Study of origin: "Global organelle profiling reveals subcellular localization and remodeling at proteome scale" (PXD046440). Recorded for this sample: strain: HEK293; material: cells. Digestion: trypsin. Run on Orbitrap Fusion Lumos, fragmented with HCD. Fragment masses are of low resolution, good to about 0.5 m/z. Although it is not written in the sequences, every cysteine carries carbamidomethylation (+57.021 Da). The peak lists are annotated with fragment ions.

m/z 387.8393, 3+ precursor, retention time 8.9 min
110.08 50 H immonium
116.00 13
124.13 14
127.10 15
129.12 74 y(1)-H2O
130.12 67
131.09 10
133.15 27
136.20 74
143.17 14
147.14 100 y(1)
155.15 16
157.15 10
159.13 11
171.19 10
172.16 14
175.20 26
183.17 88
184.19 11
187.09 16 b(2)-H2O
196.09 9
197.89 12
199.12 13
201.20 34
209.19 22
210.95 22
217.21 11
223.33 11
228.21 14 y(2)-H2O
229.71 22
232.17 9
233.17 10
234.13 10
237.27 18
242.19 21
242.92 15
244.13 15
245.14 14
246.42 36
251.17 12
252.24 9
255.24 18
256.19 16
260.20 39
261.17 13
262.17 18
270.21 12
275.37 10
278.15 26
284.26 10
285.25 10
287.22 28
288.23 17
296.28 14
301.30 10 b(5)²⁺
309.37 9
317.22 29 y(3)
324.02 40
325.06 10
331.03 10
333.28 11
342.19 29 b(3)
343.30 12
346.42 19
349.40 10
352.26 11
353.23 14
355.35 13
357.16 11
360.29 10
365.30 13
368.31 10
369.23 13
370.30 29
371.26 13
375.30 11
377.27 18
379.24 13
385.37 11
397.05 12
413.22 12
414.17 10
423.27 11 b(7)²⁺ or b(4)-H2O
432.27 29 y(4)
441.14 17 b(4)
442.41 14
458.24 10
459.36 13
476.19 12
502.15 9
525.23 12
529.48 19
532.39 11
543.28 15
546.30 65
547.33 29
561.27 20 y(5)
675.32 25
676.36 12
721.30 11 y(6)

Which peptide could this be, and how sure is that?
GM(ox)HVCEDAVK (prob. 0.99)

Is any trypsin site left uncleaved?
The peptide contains none.

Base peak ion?
Identity of m/z 147.14: y(1) - the last residue (K), charge 1+.

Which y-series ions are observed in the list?
y1, y3, y4, y5 and y6.

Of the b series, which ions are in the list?
b3, b4 and b5.